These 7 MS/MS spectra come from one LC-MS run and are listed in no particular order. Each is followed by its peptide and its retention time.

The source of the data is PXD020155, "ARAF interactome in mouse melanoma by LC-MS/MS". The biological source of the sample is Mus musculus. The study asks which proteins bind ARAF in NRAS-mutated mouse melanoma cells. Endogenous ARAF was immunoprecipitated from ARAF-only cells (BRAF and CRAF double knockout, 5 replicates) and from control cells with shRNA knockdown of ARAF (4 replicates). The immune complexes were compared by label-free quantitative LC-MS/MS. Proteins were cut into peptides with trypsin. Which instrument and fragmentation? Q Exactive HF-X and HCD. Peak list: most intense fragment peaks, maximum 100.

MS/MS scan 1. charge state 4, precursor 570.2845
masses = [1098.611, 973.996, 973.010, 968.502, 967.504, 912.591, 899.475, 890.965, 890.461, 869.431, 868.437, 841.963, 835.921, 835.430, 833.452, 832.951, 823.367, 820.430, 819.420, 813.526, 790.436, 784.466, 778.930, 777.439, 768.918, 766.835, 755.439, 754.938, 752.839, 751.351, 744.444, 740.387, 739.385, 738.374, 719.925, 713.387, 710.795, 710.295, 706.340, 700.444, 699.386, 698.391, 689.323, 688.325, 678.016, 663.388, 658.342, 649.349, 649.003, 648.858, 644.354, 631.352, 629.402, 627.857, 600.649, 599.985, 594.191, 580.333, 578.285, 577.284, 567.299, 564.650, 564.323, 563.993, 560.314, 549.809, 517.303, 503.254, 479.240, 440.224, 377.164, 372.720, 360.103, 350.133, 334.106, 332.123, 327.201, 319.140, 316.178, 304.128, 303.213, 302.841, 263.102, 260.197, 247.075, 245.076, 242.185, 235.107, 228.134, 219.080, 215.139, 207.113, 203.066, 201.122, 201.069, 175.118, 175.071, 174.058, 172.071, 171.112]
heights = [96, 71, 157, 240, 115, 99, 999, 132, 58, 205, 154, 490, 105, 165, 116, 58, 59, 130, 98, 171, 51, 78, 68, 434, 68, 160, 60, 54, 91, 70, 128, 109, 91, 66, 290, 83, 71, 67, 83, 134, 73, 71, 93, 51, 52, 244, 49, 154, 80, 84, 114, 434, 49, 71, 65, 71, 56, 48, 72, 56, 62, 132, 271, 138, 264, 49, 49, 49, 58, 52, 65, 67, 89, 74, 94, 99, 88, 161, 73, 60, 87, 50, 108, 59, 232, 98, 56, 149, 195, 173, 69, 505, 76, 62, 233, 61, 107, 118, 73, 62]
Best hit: MDSFDEDLARPSGLLAQERK
P(correct): 99%
Alternatives: -
Fragment assignments:
ion	m/z
internal-GL	171.11
internal-DS-CO	175.07
internal-DS	203.07
internal-SF-CO	207.11
a(2)	219.08
internal-SF	235.11
internal-DE	245.08
b(2)	247.08
internal-FD	263.10
y(2)	303.21
y(5)++	316.18
internal-DSF-H2O	332.12
b(3)	334.11
internal-DSF	350.13
internal-DED	360.10
y(6)++	372.72
y(10)++	549.81
y(4)	560.31
y(16)+++	599.99
y(11)++	627.86
y(5)	631.35
y(17)+++	649.00
y(12)++	663.39
y(18)+++	678.02
y(13)++	719.93
y(6)	744.44
y(14)-NH3++	768.92
y(14)++	777.44
y(15)-H2O++	832.95
y(15)-NH3++	833.45
y(15)++	841.96
y(16)-H2O++	890.46
y(16)-NH3++	890.97
y(16)++	899.48
y(17)++	973.01
y(10)	1098.61
RT (min): 59.0

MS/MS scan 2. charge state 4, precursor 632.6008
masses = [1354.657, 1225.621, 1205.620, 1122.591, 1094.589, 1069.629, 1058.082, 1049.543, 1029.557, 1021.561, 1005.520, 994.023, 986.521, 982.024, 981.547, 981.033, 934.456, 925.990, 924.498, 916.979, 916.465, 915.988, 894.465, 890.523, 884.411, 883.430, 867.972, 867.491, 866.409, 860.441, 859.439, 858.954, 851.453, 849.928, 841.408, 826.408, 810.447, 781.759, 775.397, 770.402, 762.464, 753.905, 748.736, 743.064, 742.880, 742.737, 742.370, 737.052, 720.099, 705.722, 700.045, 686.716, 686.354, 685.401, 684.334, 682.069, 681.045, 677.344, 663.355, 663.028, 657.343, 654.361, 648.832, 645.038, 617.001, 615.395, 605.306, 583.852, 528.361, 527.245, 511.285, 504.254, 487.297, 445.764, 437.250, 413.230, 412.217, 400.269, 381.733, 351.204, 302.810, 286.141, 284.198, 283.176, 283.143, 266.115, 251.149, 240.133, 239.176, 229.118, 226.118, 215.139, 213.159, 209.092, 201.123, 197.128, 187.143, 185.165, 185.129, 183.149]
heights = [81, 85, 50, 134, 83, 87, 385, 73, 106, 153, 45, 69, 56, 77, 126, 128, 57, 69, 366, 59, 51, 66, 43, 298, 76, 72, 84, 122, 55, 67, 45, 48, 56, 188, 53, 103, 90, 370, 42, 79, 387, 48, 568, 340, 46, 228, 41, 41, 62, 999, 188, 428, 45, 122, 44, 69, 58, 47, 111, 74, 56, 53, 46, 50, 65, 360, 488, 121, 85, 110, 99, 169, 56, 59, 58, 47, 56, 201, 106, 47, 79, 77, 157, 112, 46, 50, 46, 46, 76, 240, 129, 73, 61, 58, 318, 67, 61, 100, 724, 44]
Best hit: ALVEGPLNNLRESLMQFSKPRK
P(correct): 99%
Alternatives: -
Fragment assignments:
ion	m/z
b(2)	185.13
internal-LV-CO	185.17
internal-SL	201.12
internal-LV	213.16
internal-VE	229.12
b(3)	284.20
internal-VEG	286.14
y(6)++	381.73
y(3)	400.27
y(7)-NH3++	437.25
y(7)++	445.76
y(8)++	511.29
y(4)	528.36
y(5)	615.40
y(16)+++	654.36
y(17)+++	686.72
y(18)+++	705.72
y(19)+++	748.74
y(6)	762.46
y(20)+++	781.76
y(13)++	810.45
y(14)-NH3++	858.95
y(14)++	867.49
y(7)	890.52
y(15)-NH3++	915.99
y(15)++	924.50
y(16)++	981.03
b(10)	1021.56
y(17)++	1029.56
y(18)++	1058.08
y(19)++	1122.59
RT (min): 70.0

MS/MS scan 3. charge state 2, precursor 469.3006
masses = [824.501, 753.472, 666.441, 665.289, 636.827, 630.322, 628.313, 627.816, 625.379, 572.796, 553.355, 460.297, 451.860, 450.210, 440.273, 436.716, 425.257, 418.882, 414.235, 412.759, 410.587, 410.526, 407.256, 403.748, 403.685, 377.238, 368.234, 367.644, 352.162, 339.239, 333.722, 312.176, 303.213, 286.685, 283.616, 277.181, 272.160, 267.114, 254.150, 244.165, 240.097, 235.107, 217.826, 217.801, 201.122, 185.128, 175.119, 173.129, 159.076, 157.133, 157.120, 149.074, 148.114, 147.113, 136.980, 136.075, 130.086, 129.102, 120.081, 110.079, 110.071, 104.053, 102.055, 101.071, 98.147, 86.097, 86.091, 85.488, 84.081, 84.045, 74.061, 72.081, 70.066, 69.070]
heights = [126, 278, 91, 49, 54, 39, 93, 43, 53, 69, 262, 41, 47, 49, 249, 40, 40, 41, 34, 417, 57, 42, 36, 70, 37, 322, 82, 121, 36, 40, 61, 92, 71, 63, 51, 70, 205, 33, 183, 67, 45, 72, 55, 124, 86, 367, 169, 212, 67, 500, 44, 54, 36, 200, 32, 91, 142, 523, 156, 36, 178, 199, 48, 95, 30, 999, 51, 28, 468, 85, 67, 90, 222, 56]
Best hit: IASLLHRK
P(correct): 99%
Alternatives: -
Fragment assignments:
ion	m/z
immonium K-NH3	84.08
immonium L/I	86.10
immonium H	110.07
y(1)-H2O	129.10
y(1)-NH3	130.09
y(1)	147.11
y(1) isotope	148.11
a(2)	157.13
internal-AS	159.08
internal-SL-CO	173.13
b(2)	185.13
internal-SL	201.12
a(3)	244.17
b(3)-H2O	254.15
b(3)	272.16
y(4)++	277.18
y(2)	303.21
y(5)++	333.72
y(6)-H2O++	368.23
y(6)++	377.24
y(7)-H2O++	403.75
y(7)++	412.76
y(3)	440.27
prec-H2O++	460.30
y(4)	553.36
y(5)	666.44
y(6)	753.47
y(7)	824.50
RT (min): 21.9

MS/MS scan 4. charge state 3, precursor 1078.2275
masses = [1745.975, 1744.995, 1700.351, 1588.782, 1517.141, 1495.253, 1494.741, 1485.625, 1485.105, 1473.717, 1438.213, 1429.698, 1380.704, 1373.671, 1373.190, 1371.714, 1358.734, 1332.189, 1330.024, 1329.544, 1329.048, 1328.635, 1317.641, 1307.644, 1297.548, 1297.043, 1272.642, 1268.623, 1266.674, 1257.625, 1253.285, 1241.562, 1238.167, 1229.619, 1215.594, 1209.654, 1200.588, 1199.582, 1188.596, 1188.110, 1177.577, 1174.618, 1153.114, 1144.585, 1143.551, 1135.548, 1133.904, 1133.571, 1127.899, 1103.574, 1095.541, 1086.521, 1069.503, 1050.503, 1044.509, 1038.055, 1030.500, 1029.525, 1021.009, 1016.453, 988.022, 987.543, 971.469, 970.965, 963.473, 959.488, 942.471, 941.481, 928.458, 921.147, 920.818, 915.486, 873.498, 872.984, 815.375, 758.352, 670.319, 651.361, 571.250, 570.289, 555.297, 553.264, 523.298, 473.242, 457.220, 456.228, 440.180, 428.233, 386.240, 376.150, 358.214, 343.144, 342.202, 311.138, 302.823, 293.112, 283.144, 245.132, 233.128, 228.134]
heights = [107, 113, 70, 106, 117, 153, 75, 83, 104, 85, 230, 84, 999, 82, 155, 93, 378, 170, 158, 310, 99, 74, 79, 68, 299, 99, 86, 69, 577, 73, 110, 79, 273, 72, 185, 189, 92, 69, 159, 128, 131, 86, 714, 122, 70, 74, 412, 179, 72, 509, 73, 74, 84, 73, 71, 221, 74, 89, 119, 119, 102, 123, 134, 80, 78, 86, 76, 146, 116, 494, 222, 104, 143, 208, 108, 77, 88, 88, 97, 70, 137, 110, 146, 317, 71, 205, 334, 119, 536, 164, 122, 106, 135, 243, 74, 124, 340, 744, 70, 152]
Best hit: MLLDPMGGIVMTNDGNAILREIQVQHPAAK
P(correct): 99%
Alternatives: -
Fragment assignments:
ion	m/z
internal-QV	228.13
b(2)	245.13
internal-LLD	342.20
internal-PMGG	343.14
b(3)	358.21
y(4)	386.24
internal-PMGGI	456.23
b(4)	473.24
y(5)	523.30
internal-PMGGIV	555.30
b(5)	570.29
y(6)	651.36
b(7)	758.35
b(8)	815.38
y(16)++	872.98
b(9)	928.46
y(18)++	987.54
y(19)-NH3++	1029.53
y(19)++	1038.06
y(20)++	1103.57
y(21)-NH3++	1144.59
y(21)++	1153.11
y(22)++	1209.65
y(23)++	1238.17
y(24)++	1266.67
y(25)++	1332.19
y(26)-H2O++	1371.71
b(13)	1373.67
y(26)++	1380.70
y(27)-NH3++	1429.70
y(27)++	1438.21
y(16)	1745.00
RT (min): 86.7

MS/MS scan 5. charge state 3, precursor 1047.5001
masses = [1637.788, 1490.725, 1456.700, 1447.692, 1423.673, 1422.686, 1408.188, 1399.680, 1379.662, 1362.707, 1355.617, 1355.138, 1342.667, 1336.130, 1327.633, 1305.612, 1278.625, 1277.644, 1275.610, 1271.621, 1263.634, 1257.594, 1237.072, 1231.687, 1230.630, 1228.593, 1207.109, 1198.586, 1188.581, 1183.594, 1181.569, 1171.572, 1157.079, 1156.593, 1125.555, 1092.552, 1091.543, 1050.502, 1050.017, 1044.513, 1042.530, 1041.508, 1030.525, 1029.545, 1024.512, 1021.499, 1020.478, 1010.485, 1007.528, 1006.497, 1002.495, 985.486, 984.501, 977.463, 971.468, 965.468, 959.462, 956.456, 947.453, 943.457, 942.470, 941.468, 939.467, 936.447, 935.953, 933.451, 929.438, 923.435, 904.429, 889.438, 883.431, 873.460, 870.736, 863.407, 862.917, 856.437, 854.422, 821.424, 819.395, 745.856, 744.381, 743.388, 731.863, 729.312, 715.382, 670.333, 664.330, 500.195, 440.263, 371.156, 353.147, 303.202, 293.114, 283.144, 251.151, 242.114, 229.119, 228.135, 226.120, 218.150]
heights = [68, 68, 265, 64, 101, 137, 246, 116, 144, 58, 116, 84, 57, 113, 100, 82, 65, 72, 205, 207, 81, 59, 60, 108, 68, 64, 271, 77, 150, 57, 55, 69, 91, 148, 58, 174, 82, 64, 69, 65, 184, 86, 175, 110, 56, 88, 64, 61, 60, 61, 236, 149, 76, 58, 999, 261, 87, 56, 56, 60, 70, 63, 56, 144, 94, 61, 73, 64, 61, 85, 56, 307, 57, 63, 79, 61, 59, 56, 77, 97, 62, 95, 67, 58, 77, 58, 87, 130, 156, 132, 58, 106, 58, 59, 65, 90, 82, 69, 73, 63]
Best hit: LDPGSEETQTLVREYFSWEGTFQHVGK
P(correct): 99%
Alternatives: -
Fragment assignments:
ion	m/z
b(2)	229.12
internal-PGS	242.11
y(3)	303.20
internal-PGSE	371.16
y(4)	440.26
y(6)	715.38
y(8)-NH3	856.44
y(8)	873.46
b(16)++	933.45
y(15)++	935.95
y(15)++ isotope	936.45
y(25)+++	971.47
y(9)-H2O	984.50
y(16)++	985.49
y(9)	1002.50
prec-H2O+++	1041.51
y(18)++	1092.55
y(19)++	1156.59
y(10)-NH3	1171.57
y(10)	1188.58
y(20)-NH3++	1198.59
y(20)++	1207.11
y(11)-H2O	1257.59
y(21)++	1271.62
y(11)	1275.61
y(22)-NH3++	1327.63
y(22)++	1336.13
y(23)++	1379.66
y(24)-NH3++	1399.68
y(24)++	1408.19
y(12)	1422.69
y(25)-H2O++	1447.69
y(25)++	1456.70
RT (min): 88.7

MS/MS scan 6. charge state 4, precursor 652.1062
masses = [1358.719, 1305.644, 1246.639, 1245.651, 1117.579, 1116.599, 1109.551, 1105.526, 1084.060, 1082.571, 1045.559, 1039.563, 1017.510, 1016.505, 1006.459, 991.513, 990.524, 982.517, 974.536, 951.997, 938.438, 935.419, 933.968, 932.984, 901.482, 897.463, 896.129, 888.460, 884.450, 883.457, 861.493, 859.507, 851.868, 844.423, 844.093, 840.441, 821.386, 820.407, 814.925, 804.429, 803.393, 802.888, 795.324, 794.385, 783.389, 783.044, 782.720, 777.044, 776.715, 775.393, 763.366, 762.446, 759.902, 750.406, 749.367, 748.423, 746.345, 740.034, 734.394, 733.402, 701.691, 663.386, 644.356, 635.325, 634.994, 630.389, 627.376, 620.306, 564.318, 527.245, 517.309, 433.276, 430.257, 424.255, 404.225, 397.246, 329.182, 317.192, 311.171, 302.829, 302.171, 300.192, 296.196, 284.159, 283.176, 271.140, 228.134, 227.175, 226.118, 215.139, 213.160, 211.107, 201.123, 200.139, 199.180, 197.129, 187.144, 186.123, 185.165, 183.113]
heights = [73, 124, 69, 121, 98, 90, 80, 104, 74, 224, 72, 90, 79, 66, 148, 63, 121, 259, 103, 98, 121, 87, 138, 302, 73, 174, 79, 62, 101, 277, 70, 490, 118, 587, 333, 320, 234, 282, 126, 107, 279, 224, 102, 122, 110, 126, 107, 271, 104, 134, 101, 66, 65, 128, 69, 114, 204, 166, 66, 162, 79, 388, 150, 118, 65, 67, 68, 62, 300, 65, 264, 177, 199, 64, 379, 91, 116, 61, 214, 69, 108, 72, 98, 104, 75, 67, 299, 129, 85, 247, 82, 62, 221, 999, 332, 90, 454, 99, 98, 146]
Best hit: NITLSLVANPSHLEAADPVVMGKTK
P(correct): 99%
Alternatives: -
Fragment assignments:
ion	m/z
a(2)	200.14
b(2)-NH3	211.11
b(2)	228.13
internal-TLS-H2O	284.16
internal-PVV	296.20
internal-SLV	300.19
internal-TLS	302.17
b(3)-H2O	311.17
b(3)	329.18
b(4)-H2O	424.26
y(8)++	430.26
y(4)	433.28
y(5)	564.32
y(6)	663.39
y(7)	762.45
y(16)++	840.44
y(8)	859.51
y(17)-H2O++	888.46
y(17)++	897.46
y(18)++	932.98
y(9)	974.54
y(19)++	982.52
y(21)++	1082.57
y(11)	1116.60
y(12)	1245.65
RT (min): 68.5

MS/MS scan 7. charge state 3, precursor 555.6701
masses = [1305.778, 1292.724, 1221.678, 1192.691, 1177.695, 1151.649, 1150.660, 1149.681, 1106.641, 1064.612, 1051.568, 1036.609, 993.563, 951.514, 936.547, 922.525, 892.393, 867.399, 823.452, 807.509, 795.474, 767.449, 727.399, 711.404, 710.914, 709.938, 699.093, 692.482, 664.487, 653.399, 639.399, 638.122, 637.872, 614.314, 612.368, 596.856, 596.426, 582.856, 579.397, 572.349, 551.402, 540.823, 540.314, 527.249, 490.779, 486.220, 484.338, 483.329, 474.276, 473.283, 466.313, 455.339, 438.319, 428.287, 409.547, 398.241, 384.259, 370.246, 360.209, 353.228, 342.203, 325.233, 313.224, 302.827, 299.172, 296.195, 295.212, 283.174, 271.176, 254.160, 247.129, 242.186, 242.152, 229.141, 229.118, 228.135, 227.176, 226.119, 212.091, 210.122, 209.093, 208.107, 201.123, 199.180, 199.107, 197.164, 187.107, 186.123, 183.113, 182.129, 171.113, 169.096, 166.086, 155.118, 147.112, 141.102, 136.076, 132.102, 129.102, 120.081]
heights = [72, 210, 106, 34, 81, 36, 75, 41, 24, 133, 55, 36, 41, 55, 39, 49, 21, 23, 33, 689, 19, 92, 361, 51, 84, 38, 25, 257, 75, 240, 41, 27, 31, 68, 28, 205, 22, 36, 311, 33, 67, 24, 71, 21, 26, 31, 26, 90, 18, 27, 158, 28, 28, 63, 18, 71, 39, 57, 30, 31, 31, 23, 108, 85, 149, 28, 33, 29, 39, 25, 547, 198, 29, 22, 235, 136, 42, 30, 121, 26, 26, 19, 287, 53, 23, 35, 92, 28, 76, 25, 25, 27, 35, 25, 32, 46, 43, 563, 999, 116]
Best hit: IKAAVEDPRVLLLDL
P(correct): 99%
Alternatives: -
Fragment assignments:
ion	m/z
y(1)	132.10
y(2)-H2O	229.12
internal-AAV	242.15
b(2)	242.19
y(2)	247.13
internal-KAA	271.18
b(3)-H2O	295.21
b(3)-NH3	296.20
b(3)	313.22
y(3)-H2O	342.20
internal-PRV	353.23
y(3)	360.21
internal-KAAV	370.25
b(4)	384.26
internal-PRVL	466.31
b(5)	483.33
b(9)++	490.78
b(10)++	540.31
internal-PRVLL	579.40
b(11)++	596.86
b(6)	612.37
b(12)++	653.40
internal-PRVLLL	692.48
b(13)++	709.94
b(7)	727.40
b(14)++	767.45
y(9)-NH3	1036.61
b(11)	1192.69
b(12)	1305.78
RT (min): 85.0